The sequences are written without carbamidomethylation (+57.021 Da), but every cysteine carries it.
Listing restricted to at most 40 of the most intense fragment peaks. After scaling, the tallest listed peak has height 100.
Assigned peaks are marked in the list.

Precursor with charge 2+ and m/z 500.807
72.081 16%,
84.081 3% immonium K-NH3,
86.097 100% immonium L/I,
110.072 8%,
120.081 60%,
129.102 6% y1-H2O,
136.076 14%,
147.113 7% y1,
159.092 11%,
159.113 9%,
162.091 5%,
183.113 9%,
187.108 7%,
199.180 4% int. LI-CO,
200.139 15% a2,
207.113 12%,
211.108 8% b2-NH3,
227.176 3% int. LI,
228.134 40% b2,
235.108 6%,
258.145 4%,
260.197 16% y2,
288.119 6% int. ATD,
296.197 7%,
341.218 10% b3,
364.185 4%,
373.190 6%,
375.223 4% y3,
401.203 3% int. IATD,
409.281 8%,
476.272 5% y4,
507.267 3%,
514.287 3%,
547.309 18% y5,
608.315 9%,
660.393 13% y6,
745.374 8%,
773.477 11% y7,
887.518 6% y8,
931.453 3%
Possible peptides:
* INLIATDLK | 0.99
Chemical formula: C45H81N11O14
Calculated monoisotopic mass: 999.5964 Da
Cleavages seen: 8 of 8
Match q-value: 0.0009
Source protein: Galactokinase (galK, L7VSA1)
Protein positions: 64-72
Measured neutral mass: 999.599 Da
Order not shown by the fragments: none

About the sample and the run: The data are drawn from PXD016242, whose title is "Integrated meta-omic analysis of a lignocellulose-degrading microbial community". Sample conditions: organism: SEM1b microbial consortium (Ruminiclostridium thermocellum, Coprothermobacter proteolyticus, Methanothermobacter thermautotrophicus and others); material: cells from culture; medium: spruce cellulose medium; time: 38 h. Peptides were generated by digestion with trypsin. MS instrument: Q Exactive | fragmentation: HCD.